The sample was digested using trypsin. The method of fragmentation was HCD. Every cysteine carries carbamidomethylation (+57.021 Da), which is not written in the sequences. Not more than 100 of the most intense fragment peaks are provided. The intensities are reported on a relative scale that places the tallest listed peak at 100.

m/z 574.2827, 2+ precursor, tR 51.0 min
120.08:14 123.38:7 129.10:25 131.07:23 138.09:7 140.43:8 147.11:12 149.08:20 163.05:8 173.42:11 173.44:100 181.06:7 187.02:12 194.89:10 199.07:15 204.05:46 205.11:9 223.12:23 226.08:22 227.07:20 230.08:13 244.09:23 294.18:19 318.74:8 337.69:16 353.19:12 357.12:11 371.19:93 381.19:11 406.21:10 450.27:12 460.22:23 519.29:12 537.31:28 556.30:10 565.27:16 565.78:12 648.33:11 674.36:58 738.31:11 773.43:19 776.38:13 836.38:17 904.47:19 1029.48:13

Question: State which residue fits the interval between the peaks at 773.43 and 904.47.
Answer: Delta = 131.04; match: methionine (M) (residue mass 131.04).

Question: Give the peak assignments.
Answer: 120.08 (immonium F), 129.10 (y1-H2O), 147.11 (y1), 226.08 (b2-H2O), 227.07 (b2-NH3), 244.09 (b2), 294.18 (y2), 337.69 (y6(2+)), 357.12 (b3-H2O), 381.19 (int VHSG), 450.27 (y4), 519.29 (y5-H2O), 537.31 (y5), 565.27 (precursor-H2O(2+)), 674.36 (y6), 773.43 (y7), 836.38 (b8-H2O), 904.47 (y8)

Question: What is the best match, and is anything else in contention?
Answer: ENMVHSGVFK (secure, 99%)

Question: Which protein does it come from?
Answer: GI:13385330 (1700010I14Rik, Q7TPG0), residues 406 to 415.

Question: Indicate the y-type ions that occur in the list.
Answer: y1, y2, y4, y5, y6, y7 and y8.